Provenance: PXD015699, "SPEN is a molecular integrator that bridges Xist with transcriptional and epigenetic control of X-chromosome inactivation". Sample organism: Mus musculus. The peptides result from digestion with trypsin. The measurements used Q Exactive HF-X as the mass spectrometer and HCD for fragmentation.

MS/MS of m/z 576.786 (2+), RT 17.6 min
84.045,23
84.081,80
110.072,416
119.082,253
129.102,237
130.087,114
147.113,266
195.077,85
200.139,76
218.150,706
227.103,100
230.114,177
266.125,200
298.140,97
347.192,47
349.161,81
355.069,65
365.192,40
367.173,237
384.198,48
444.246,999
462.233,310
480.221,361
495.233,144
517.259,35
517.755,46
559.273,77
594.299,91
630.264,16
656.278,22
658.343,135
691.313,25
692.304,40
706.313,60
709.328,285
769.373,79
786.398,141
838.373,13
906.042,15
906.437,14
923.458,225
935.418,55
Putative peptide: TQHQVDPEAK [near certain]
Mods: none
Chemical formula: C48H77N15O18
Calculated monoisotopic mass: 1151.5571 Da
Matched intensity: 91%
Backbone bonds with an ion: 8 of 9
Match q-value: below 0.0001
From protein: RING-type E3 ubiquitin-protein ligase PPIL2 (Ppil2, Q9D787)
Species: Mus musculus
Precursor neutral mass: 1151.557 Da
Order not shown by the fragments: T1-Q2
Interpreted peaks: E-H2O immonium = 84.045, K-NH3 immonium = 84.081, H immonium = 110.072, y1-H2O = 129.102, y1-NH3 = 130.087, y1 = 147.113, y2-H2O = 200.139, y2 = 218.150, int. PE = 227.103, b2 = 230.114, int. QH = 266.125, int. PEA = 298.140, y3 = 347.192, b3-H2O = 349.161, int. HQV = 365.192, b3 = 367.173, y4 = 444.246, y8^2+ = 462.233, int. HQVD = 480.221, b4 = 495.233, y9-H2O^2+ = 517.259, y9-NH3^2+ = 517.755, y5 = 559.273, b5 = 594.299, y6 = 658.343, b6-H2O = 691.313, b6-NH3 = 692.304, b6 = 709.328, y7-NH3 = 769.373, y7 = 786.398, y8-NH3 = 906.437, y8 = 923.458, b8 = 935.418